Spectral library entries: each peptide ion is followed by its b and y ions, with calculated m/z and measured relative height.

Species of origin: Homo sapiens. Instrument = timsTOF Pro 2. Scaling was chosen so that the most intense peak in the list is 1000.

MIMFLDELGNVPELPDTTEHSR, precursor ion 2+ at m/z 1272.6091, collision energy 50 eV
376.172 886 b3
523.241 127 b4
528.253 1000 y4
1263.611 810 b11
1281.607 127 y11

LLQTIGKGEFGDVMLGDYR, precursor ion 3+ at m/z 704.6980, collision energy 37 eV
227.175 360 b2
338.182 860 y2
355.234 453 b3
453.209 500 y3
456.282 628 b4
510.231 802 y4
623.315 744 y5
743.853 419 y13++
754.355 1000 y6
754.482 570 b7
772.364 663 y14++
811.504 570 b8
828.906 407 y15++
853.424 116 y7
879.430 291 y16++
940.546 128 b9
968.451 116 y8
1000.001 128 y18++
1172.541 546 y10
1301.583 488 y11
1358.604 128 y12
1543.721 593 y14

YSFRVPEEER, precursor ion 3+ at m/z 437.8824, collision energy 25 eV
304.162 463 y2
531.272 612 y8++
574.788 1000 y9++
659.299 507 y5
758.368 776 y6

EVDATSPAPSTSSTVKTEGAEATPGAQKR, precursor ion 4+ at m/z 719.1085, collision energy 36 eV
328.696 533 y6++
379.219 683 y7++
431.272 433 y3
559.331 400 y5
603.262 1000 b6
656.384 483 y6
757.432 183 y7
828.469 350 y8
1052.037 683 y21++
1136.082 800 y23++

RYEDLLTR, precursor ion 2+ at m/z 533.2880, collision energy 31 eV
320.172 300 b2
389.251 300 y3
449.214 489 b3
502.335 1000 y4
564.241 844 b4
617.362 256 y5
677.325 611 b5
746.404 400 y6
790.409 544 b6
909.468 144 y7

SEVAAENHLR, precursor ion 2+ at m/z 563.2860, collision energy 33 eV
217.082 789 b2
288.203 240 y2
316.150 346 b3
387.187 539 b4
425.262 192 y3
539.305 914 y4
668.347 990 y5
739.385 981 y6
810.422 885 y7
909.490 1000 y8

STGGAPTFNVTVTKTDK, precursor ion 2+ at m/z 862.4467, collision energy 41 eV
363.187 671 y3
374.167 152 b5
471.220 266 b6
491.282 266 y4
572.267 279 b7
592.330 583 y5
691.398 127 y6
719.336 291 b8
792.446 1000 y7
891.515 291 y8
932.447 279 b10
1005.557 633 y9
1033.495 127 b11
1152.626 734 y10
1253.674 266 y11
1350.726 848 y12
1361.706 658 b14
1535.806 127 y15
1577.781 418 b16

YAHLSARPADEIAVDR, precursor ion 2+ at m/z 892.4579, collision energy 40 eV
372.167 817 b3
485.251 767 b4
572.283 417 b5
573.336 1000 y5
702.378 383 y6
799.421 183 b7
896.474 183 b8
985.495 967 y9
1082.538 783 b10
1211.580 533 b11
1609.797 533 b15

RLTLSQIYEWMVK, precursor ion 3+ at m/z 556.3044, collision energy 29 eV
371.240 703 b3
377.222 188 y3
484.324 672 b4
563.301 344 y4
692.344 734 y5
699.415 1000 b6
812.499 172 b7
855.407 172 y6
968.491 172 y7
1096.550 438 y8

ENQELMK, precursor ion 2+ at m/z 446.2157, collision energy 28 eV
278.153 243 y2
372.151 402 b3
391.237 505 y3
501.194 1000 b4
520.280 402 y4
648.339 234 y5
762.381 374 y6

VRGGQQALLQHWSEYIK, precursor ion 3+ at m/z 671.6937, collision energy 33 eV
349.191 297 b7++
405.733 121 b8++
423.260 297 y3
481.740 439 y7++
498.278 725 b5
545.769 417 y8++
594.833 517 b11++
602.311 220 y9++
626.337 352 b6
639.335 747 y5
687.873 494 b12++
697.374 857 b7
731.389 132 b13++
795.910 132 b14++
810.458 505 b8
825.414 385 y6
877.442 286 b15++
879.452 1000 y15++
923.542 539 b9
933.984 604 b16++
962.473 132 y7
1051.601 483 b10
1188.660 319 b11
1203.616 242 y9

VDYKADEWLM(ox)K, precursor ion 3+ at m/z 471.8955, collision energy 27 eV
294.148 942 y2
407.232 419 y3
518.760 430 y8++
593.312 267 y4
600.292 407 y9++
657.805 814 y10++
722.354 488 y5
821.368 279 b7
837.381 395 y6
908.418 1000 y7
1036.513 128 y8

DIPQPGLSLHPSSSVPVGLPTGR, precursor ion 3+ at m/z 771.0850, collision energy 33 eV
398.737 388 y8++
454.230 233 b4
600.346 126 y6
608.304 146 b6
627.346 505 y13++
695.875 708 y14++
796.468 233 y8
929.513 1000 y19++
993.542 117 y20++
1042.068 505 y21++
1390.744 398 y14